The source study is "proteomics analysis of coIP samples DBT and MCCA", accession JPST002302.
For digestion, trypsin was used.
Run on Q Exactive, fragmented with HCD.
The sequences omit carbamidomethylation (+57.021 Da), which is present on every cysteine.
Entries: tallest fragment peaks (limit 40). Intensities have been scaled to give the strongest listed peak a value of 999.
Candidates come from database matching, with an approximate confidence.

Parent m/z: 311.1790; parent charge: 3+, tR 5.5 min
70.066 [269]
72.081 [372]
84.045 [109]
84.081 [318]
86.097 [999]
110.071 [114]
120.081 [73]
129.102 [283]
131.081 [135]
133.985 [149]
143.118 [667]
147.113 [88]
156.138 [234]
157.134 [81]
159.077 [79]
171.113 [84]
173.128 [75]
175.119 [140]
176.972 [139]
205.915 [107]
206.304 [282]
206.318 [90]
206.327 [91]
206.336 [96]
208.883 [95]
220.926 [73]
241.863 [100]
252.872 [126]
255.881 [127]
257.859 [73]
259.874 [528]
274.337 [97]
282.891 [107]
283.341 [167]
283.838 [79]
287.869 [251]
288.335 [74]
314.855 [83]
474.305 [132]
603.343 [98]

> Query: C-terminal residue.
Lysine, i.e. K.

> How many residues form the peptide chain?
9 amino acid residues.

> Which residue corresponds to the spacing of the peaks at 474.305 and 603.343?
Taking the difference yields 129.038, in agreement with glutamate (E), residue mass 129.043.

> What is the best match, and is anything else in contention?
{"GLASEAQKK": 0.95}

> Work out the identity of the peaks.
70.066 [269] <unknown>
72.081 [372] <unknown>
84.045 [109] <imm(E-H2O)>
84.081 [318] <imm(K-NH3)>
86.097 [999] <imm(L/I)>
110.071 [114] <unknown>
120.081 [73] <unknown>
129.102 [283] <y1-H2O>
131.081 [135] <unknown>
133.985 [149] <unknown>
143.118 [667] <a2>
147.113 [88] <y1>
156.138 [234] <unknown>
157.134 [81] <unknown>
159.077 [79] <unknown>
171.113 [84] <b2>
173.128 [75] <unknown>
175.119 [140] <unknown>
176.972 [139] <unknown>
205.915 [107] <unknown>
206.304 [282] <unknown>
206.318 [90] <unknown>
206.327 [91] <unknown>
206.336 [96] <unknown>
208.883 [95] <unknown>
220.926 [73] <unknown>
241.863 [100] <unknown>
252.872 [126] <unknown>
255.881 [127] <unknown>
257.859 [73] <unknown>
259.874 [528] <unknown>
274.337 [97] <unknown>
282.891 [107] <unknown>
283.341 [167] <unknown>
283.838 [79] <unknown>
287.869 [251] <unknown>
288.335 [74] <unknown>
314.855 [83] <unknown>
474.305 [132] <y4>
603.343 [98] <y5>

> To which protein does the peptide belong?
Muscular LMNA-interacting protein (Mlip, Q5FW52), residues 302 to 310.

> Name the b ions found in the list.
b2.

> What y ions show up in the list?
y1, y4 and y5.

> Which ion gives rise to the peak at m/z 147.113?
m/z 147.113 is due to y1, that is, the last residue (K), charge 1+.